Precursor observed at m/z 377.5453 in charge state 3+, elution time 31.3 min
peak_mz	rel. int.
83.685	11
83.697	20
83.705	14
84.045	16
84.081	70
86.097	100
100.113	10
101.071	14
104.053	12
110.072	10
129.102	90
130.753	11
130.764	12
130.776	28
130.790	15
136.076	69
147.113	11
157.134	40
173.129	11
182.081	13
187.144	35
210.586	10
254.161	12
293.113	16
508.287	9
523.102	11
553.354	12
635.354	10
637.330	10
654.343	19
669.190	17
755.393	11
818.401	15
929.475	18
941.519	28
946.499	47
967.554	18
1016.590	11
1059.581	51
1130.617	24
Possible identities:
1. ALKEKIHEY, 0.99
Mods: none; Chemical formula: C52H83N13O15; Monoisotopic mass: 1129.6132 Da; Precursor mass error: +0.8 ppm; Share of listed intensity explained: 52%; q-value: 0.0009; Organism: Homo sapiens; Order not fixed by the main ion series: E4-E8
Peak annotations: y1 +Y (182.081), y6 (818.401), y7 +K (946.499), y8 +L (1059.581), y2-H2O (293.113), y7-NH3 (929.475), a2 (157.134), precursor (1130.617), EKIH internal (508.287), imm E-H2O (84.045), imm K-NH3 (84.081), imm L/I (86.097), imm H (110.072), imm Y (136.076)

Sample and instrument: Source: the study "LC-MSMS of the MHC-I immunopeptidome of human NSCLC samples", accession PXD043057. Derived from Homo sapiens. Experimental condition: material: lung tumor tissue; clinical group: non-small cell lung carcinoma; extract: MHC class I immunoprecipitation (W6/32), eluted peptides. Protease: none. Spectra from orbitrap.